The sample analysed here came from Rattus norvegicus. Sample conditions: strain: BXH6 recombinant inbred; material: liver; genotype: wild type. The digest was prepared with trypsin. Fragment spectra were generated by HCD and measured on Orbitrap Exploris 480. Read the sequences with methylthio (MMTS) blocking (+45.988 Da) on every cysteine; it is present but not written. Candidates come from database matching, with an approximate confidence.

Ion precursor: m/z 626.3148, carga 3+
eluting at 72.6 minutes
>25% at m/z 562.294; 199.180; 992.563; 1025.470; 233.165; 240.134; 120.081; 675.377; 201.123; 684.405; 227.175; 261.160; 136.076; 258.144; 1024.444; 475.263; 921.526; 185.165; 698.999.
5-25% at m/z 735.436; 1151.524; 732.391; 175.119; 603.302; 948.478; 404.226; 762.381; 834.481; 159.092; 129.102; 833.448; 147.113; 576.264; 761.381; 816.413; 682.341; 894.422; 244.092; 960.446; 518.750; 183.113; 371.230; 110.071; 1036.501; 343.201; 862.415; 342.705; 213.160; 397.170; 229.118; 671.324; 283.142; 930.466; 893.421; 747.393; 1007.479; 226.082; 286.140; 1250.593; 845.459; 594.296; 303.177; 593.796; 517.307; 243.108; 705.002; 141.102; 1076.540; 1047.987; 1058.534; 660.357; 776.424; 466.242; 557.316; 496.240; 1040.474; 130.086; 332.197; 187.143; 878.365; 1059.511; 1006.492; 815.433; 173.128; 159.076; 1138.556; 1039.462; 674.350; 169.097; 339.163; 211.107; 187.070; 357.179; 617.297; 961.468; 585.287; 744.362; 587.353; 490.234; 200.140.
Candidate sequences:
1) EVADVLVDGYNVHYGAR [0.99]
Calculated monoisotopic mass: 1875.9115 Da
Error: +5.9 ppm
Bond coverage: 11 of 16
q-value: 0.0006
Precursor neutral mass: 1875.923 Da
Order taken from the database: E1-V2, A3-V5, N11-V12, G15-A16
Marked peaks:
110.071 → immonium H
136.076 → immonium Y
175.119 → y1
201.123 → a2
211.107 → b2-H2O
229.118 → b2
303.177 → y3
397.170 → b4-H2O
466.242 → y4
490.234 → y8++
496.240 → b5-H2O
518.750 → y9++
576.264 → y10++
603.302 → y5
682.341 → y12++
816.413 → y7
1036.501 → y9
1151.524 → y10
1250.593 → y11